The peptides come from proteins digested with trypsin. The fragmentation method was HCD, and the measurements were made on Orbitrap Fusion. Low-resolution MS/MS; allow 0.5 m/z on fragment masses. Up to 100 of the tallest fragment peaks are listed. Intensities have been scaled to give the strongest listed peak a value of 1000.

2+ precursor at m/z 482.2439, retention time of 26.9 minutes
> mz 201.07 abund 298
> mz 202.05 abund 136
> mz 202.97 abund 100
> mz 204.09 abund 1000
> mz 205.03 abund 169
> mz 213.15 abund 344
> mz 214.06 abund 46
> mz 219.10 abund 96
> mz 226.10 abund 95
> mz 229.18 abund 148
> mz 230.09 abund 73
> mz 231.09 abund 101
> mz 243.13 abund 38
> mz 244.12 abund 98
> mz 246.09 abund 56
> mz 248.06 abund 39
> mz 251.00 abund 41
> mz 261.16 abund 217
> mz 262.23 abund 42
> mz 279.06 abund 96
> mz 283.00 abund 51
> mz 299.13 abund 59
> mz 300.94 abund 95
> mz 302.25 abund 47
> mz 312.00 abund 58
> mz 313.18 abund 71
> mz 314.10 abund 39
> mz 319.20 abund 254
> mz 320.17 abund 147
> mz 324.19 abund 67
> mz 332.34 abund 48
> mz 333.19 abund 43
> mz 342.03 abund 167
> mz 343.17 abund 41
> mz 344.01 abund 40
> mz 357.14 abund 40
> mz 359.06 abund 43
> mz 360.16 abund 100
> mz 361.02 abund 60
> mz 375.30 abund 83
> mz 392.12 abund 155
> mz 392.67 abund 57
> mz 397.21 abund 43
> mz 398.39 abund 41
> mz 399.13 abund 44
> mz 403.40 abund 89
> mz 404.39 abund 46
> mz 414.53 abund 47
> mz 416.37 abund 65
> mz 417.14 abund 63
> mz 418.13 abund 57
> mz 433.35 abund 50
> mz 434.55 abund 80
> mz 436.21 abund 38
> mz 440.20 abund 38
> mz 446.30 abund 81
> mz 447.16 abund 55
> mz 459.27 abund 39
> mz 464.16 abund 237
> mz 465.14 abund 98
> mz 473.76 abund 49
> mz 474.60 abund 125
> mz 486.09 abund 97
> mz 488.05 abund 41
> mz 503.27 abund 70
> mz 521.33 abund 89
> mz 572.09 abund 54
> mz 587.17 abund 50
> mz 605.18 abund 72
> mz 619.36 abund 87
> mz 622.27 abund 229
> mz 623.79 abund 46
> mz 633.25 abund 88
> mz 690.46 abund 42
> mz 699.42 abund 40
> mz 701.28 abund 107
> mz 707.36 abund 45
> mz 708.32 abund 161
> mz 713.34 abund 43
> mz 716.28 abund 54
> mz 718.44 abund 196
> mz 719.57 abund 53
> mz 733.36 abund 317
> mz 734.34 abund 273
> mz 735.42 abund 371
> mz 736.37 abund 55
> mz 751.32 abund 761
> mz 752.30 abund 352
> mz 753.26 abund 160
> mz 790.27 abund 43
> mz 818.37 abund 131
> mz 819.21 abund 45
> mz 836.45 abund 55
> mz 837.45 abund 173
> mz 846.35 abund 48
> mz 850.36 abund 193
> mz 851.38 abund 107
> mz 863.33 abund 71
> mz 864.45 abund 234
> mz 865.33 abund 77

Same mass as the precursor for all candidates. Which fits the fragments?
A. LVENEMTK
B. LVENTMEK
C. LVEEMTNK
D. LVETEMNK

(D)
The b and y ions that match come to 8 for A, 6 for B, 7 for C and 10 for D.

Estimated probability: 0.99
Peaks accounted for: 261.16 y2, 392.12 y3, 521.33 y4, 622.27 y5, 751.32 y6, 850.36 y7, 213.15 b2, 243.13 y2-H2O, 244.12 y2-NH3, 503.27 y4-H2O, 324.19 b3-H2O, 752.30 y6 isotope, 851.38 y7 isotope